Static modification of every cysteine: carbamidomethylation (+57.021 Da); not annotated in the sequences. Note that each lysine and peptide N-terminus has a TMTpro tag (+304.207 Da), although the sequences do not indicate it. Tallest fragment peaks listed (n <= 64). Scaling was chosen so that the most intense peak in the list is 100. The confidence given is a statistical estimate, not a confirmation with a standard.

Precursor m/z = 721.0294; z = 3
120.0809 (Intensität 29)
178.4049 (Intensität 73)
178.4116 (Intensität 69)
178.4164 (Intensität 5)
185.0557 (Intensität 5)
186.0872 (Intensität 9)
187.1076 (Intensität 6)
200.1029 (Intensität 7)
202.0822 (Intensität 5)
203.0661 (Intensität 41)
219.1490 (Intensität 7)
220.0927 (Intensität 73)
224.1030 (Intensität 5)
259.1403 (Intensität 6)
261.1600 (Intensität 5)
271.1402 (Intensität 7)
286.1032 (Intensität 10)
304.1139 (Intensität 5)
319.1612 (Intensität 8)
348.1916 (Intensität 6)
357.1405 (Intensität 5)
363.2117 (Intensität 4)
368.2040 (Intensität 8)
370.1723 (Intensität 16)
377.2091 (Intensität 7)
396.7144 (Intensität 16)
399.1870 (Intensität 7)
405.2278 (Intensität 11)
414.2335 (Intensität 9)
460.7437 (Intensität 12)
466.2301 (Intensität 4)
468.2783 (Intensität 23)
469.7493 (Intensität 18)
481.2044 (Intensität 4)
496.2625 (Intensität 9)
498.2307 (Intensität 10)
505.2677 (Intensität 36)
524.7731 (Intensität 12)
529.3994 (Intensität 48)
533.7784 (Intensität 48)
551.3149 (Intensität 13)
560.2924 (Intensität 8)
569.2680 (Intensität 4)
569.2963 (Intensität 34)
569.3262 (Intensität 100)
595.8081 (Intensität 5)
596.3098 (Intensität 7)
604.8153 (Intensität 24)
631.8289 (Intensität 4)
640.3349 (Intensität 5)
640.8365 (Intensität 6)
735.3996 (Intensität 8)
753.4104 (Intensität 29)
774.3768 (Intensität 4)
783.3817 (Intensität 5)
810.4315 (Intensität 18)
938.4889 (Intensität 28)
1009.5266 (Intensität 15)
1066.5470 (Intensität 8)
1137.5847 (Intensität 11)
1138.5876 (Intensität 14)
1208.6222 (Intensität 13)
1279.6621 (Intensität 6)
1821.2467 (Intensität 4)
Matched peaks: y2 at 220.0927, y3 at 319.1612, y4 at 466.2301, b1 at 468.2783, b2 at 569.3262, b4 at 753.4104, b5 at 810.4315, b6 at 938.4889, b7 at 1009.5266, b8 at 1066.5470, b9 at 1137.5847, b10 at 1208.6222, b11 at 1279.6621, y2-H2O at 202.0822, y2-NH3 at 203.0661, b2-H2O at 551.3149, b4-H2O at 735.3996, int(GQ) at 186.0872, int(VS) at 187.1076, int(QA) at 200.1029, int(LF) at 261.1600, int(AGAA) at 271.1402, int(SES-H2O) at 286.1032, int(SES) at 304.1139, int(SLF) at 348.1916, int(PSGQ) at 370.1723, int(PSGQAG) at 498.2307, imm(F) at 120.0809, b9 isotope at 1138.5876
Peptide matches:
- YTPSGQAGAAASESLFVSN | 0.99
Chemical formula: C88[13C]7H146N22[15N]2O33
Explained intensity: 50%
Backbone bonds with an ion: 13 of 18
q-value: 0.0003
Source protein: Fructose-bisphosphate aldolase A (ALDOA, P04075)
Observed mass: 2160.066 Da
Residues the ladder does not order: P3-S4, S12-L15, S18-N19

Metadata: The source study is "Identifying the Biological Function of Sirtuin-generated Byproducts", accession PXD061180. Organism: Homo sapiens. Sample conditions: strain: HCT116; material: cell lysate; extract: soluble fraction after 48-58 °C heat gradient; multiplexed treatments: water control, O-acetyl-ADP-ribose, ADP-ribose, nicotinamide, NAD, AMP (1 mM each). Digested with trypsin. Acquisition details: instrument Orbitrap Fusion Lumos, fragmentation HCD.